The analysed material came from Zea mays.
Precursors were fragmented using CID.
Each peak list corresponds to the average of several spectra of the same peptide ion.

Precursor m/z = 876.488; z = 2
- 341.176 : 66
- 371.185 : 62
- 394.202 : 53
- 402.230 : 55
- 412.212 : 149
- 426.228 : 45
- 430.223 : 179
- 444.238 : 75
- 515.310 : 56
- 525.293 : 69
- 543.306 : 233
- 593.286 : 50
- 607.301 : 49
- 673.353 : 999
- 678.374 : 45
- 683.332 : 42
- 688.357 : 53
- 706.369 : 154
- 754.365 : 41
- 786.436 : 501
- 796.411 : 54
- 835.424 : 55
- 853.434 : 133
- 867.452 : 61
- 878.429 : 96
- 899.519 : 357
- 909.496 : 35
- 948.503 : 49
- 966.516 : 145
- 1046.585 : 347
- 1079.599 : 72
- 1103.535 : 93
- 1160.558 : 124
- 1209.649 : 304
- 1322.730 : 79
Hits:
1. AVSTAIYFLLPAGSVSR (0.90)
PTMs: none | Elemental formula: C81H130N20O23 | Backbone bonds with an ion: 6 of 16 | Order not fixed by the main ion series: A1-A5, P11-R17
Assignments: 673.353: y7+, 786.436: y8+, 899.519: y9+, 1046.585: y10+, 1209.649: y11+, 543.306: b6+, 430.223: b5+, 706.369: b7+, 412.212: b5-H2O+, 966.516: b9+, 853.434: b8+, 1322.730: y12+, 1079.599: b10+, 525.293: b6-H2O+, 341.176: b4-H2O+, 515.310: a6+, 402.230: a5+, 835.424: b8-H2O+, 688.357: b7-H2O+, 948.503: b9-H2O+, 678.374: a7+